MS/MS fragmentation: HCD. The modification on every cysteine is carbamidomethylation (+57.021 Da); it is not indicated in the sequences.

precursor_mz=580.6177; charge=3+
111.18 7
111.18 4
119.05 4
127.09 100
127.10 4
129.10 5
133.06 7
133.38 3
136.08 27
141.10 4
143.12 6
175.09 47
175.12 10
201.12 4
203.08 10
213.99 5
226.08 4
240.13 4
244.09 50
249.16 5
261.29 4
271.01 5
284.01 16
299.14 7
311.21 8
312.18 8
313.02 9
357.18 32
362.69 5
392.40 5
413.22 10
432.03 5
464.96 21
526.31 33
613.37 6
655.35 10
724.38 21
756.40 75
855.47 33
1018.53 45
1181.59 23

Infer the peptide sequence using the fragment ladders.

For the precursor at m/z 580.6177 in charge state 3+, the neutral mass is 1738.831 Da.

y series, read from the C-terminus, beginning at water plus a proton (19.018):
y1 175.12: +156.10 = R
y2 312.18: +137.06 = H
y3 413.22: +101.04 = T
y4 526.31: +113.09 = L/I
y5 655.35: +129.04 = E
y6 756.40: +101.05 = T
y7 855.47: +99.07 = V
y8 1018.53: +163.06 = Y
y9 1181.59: +163.06 = Y
Last y ion to whole peptide (MH+): 558.25 = a gap that this step does not resolve

From these steps alone: <558.25>YYVTELTHR. Leu and Ile weigh the same, so both are written L.

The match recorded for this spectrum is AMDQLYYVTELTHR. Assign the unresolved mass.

AMDQL weighs 558.247, for the gap of 558.25.
Calculated mass 1738.835 Da; observed 1738.831 Da.

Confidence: near certain, 99%
Peak identities: [(175.12, "y1"), (312.18, "y2"), (413.22, "y3"), (526.31, "y4"), (655.35, "y5"), (756.40, "y6"), (855.47, "y7"), (1018.53, "y8"), (1181.59, "y9"), (203.08, "b2"), (175.09, "a2"), (201.12, "VT internal"), (244.09, "DQ internal"), (357.18, "DQL internal"), (136.08, "imm Y")]